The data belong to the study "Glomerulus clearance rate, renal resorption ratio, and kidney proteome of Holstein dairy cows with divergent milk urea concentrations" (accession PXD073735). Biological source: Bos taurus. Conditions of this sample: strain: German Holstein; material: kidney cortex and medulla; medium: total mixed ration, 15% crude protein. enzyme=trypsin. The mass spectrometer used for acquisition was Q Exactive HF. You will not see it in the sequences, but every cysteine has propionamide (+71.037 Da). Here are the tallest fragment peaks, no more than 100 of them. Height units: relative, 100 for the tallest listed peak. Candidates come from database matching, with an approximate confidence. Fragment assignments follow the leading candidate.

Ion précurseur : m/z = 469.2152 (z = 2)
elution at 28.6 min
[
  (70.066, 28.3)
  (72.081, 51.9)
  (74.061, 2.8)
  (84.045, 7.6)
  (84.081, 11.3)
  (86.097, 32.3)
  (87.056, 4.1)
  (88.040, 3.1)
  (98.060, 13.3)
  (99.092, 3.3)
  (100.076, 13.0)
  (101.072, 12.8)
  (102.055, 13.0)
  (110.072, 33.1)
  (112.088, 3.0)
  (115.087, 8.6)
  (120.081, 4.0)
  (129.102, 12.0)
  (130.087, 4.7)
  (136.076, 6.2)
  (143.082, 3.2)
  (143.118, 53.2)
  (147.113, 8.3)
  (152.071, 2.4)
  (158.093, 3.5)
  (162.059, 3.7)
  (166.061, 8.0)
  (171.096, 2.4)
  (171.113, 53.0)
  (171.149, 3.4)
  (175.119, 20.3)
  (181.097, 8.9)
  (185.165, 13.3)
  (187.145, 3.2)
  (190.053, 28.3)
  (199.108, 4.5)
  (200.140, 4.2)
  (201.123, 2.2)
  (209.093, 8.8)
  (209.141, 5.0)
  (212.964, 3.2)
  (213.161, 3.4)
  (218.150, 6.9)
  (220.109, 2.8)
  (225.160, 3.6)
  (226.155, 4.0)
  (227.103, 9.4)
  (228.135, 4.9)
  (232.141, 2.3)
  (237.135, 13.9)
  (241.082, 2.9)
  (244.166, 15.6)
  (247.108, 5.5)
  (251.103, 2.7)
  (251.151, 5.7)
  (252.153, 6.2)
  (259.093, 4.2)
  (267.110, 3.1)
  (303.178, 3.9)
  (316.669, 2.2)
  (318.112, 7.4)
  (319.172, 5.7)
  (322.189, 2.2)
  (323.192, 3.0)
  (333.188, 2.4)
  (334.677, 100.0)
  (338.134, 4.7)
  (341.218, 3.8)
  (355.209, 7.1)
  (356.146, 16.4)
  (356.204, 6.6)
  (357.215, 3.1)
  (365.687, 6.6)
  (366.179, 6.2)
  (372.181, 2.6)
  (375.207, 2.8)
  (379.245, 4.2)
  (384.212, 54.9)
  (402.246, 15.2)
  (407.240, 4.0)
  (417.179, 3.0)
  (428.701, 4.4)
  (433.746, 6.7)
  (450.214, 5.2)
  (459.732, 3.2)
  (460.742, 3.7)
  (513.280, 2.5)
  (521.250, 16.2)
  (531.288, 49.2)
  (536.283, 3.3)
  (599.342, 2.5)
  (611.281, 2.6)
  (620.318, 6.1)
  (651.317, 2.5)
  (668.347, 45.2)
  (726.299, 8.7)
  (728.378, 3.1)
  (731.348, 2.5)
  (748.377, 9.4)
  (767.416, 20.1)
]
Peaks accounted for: 175.119 = y1, 232.141 = y2, 319.172 = y3, 450.214 = y4, 521.250 = y5, 620.318 = y6, 748.377 = y7, 190.053 = b1, 318.112 = b2, 417.179 = b3, 158.093 = y1-NH3, 731.348 = y7-NH3, 365.687 = y7-H2O++, 366.179 = y7-NH3++, 162.059 = a1, 72.081 = imm(V), 84.045 = imm(Q-NH3), 101.072 = imm(Q), 112.088 = imm(R-NH3)
Call: [Acetyl]-M[Oxidation]QVAMSGR (confidence 99%)
Chemical formula: C36H64N12O13S2
Precursor error: +0.1 ppm
Intensity explained: 19%
Bonds covered: 7 of 7
Protein: Aspartyl aminopeptidase (DNPEP, A0AAA9TYV3)
Protein positions: 1-8
Protein's organism: Bos taurus